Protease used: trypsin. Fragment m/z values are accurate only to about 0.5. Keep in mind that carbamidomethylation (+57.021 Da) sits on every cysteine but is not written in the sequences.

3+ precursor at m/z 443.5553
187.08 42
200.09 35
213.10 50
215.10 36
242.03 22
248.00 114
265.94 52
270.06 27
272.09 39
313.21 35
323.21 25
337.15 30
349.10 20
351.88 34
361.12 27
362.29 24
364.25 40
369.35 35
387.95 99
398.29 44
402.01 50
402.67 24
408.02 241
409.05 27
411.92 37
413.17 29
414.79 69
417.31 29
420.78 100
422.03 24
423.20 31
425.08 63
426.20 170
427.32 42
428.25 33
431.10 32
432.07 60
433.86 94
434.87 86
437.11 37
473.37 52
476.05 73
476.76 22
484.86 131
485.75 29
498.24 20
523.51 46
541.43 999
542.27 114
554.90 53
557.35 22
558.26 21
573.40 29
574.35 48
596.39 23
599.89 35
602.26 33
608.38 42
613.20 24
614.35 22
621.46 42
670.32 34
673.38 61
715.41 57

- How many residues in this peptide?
  It has 10 residues.

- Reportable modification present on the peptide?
  No, there is none to report.

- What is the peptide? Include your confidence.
  1. SCLQLWHQTR (0.90)

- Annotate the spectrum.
  420.78: y6^2+
484.86: y7^2+
248.00: b2
361.12: b3
602.26: b5
541.43: y4 or y8^2+

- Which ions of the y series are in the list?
  y6 and y7.

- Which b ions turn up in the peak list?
  b2, b3 and b5.